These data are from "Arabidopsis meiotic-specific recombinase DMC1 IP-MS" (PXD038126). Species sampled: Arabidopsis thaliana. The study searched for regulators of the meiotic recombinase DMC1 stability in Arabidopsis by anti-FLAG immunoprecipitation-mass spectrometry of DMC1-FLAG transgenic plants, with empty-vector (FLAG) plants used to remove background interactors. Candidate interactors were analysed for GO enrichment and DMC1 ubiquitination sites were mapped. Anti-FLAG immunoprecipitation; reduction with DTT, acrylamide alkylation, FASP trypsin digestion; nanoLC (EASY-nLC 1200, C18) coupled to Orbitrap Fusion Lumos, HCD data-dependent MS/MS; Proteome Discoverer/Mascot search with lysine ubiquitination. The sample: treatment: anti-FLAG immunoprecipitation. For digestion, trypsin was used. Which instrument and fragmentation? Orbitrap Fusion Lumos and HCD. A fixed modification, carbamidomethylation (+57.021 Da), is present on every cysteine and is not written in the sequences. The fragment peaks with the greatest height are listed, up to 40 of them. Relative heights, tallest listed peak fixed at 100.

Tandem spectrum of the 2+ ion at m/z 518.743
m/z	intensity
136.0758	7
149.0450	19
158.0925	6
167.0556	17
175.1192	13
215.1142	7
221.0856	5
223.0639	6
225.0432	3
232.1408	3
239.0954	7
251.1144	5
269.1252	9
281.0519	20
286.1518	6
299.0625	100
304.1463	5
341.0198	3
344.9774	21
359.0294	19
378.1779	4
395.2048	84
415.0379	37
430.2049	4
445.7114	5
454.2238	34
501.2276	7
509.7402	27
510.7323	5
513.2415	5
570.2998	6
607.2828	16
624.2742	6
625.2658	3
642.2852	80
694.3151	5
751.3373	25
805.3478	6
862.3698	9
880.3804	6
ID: ERGSPDYGR, probability 0.99
Formula: C42H65N15O16; Theoretical neutral mass: 1035.4734 Da; Explained intensity: 55%; Cleavages seen: 7 of 8; Observed mass: 1035.471 Da
Labelled peaks: 136.0758 = immonium Y, 158.0925 = y1-NH3, 175.1192 = y1, 215.1142 = y2-NH3, 232.1408 = y2, 269.1252 = b2-NH3, 286.1518 = b2, 304.1463 = y5++, 378.1779 = y3-NH3, 395.2048 = y3, 430.2049 = b4, 445.7114 = y8-NH3++, 454.2238 = y8++, 509.7402 = p-H2O++, 607.2828 = y5, 624.2742 = b6-H2O, 642.2852 = b6, 694.3151 = y6, 751.3373 = y7, 805.3478 = b7, 862.3698 = b8